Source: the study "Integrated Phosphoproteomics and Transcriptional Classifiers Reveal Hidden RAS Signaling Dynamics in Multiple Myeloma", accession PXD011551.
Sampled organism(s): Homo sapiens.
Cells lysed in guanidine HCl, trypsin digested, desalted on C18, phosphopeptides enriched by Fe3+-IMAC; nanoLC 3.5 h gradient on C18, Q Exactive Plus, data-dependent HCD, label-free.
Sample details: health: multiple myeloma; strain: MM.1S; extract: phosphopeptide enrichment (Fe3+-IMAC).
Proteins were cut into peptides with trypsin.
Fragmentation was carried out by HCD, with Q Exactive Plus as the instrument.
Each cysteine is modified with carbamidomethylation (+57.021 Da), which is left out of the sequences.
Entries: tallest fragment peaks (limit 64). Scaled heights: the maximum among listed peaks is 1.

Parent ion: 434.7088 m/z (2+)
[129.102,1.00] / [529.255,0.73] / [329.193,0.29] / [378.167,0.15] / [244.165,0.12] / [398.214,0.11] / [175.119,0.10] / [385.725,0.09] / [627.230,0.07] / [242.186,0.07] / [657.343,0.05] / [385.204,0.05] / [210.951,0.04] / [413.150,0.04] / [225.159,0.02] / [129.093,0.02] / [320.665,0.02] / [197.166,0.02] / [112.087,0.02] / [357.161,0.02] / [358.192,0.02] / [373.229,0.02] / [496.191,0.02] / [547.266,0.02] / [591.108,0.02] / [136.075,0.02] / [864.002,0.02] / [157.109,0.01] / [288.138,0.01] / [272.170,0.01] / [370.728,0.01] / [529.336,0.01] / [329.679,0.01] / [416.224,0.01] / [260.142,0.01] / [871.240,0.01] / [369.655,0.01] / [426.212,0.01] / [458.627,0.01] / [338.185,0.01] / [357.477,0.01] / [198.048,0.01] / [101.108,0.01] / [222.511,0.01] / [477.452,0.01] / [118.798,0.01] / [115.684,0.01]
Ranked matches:
1) LKMS(+79.97)PGR, 99%
Mods: phosphorylation on S4
Monoisotopic mass: 867.4038 Da
Error: -0.8 ppm
Intensity explained: 52%
Bonds covered: 5 of 6
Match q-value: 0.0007
Protein: Transcription factor 20 (TCF20, Q9UGU0)
Protein positions: 1016-1022
Organism: Homo sapiens
Observed mass: 867.403 Da
Order taken from the database: P5-G6
Assigned peaks: {"y5-H3PO4": 529.26, "y3": 329.19, "y6(2+)": 378.17, "y4-H3PO4": 398.21, "y1": 175.12, "precursor-H3PO4(2+)": 385.73, "y5": 627.23, "b2": 242.19, "y6-H3PO4": 657.34, "b2-NH3": 225.16, "imm(R-NH3)": 112.09, "b3": 373.23, "y4": 496.19, "y1-H2O": 157.11, "int KM": 260.14, "y6-NH3(2+)": 369.66, "imm(K)": 101.11}